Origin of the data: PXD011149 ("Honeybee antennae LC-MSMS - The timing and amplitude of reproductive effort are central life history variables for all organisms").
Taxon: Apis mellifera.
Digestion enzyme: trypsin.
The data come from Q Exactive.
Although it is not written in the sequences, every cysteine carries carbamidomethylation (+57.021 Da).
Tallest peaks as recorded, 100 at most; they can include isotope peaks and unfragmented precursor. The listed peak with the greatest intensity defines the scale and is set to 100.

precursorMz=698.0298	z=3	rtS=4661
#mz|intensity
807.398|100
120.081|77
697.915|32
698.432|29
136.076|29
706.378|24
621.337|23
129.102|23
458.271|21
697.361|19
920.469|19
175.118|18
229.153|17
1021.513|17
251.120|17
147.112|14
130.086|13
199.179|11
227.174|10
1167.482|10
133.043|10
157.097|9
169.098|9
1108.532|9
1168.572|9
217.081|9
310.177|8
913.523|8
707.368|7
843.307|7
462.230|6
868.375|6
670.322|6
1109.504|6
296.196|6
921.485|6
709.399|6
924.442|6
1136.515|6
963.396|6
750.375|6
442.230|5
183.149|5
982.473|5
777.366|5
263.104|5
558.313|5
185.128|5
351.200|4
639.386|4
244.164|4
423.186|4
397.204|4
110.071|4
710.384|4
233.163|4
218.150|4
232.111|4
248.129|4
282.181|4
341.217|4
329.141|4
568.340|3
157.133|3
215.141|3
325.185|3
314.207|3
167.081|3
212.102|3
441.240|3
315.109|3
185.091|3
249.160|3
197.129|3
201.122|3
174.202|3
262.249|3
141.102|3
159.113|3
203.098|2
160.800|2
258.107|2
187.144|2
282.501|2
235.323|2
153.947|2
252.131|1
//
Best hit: IAEQIATLCATLGEYPSVR
Match confidence: 99%
Calculated mass: 2091.0670 Da
Precursor mass error: +0.3 ppm
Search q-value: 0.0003
Protein: Protein ROP isoform X1 (LOC412924, A0A7M7IGK8)
Location: 172-190
Precursor neutral mass: 2091.068 Da
Order not fixed by the main ion series: I1-A2, E3-Q4, I5-L12, P16-V18
Ion assignments: [(133.043, "Imm-C(cam)"), (136.076, "Imm-Y"), (157.133, "a2"), (175.118, "y1"), (185.128, "b2"), (441.240, "y4-NH3"), (442.230, "b4"), (458.271, "y4"), (621.337, "y5"), (750.375, "y6"), (807.398, "y7")]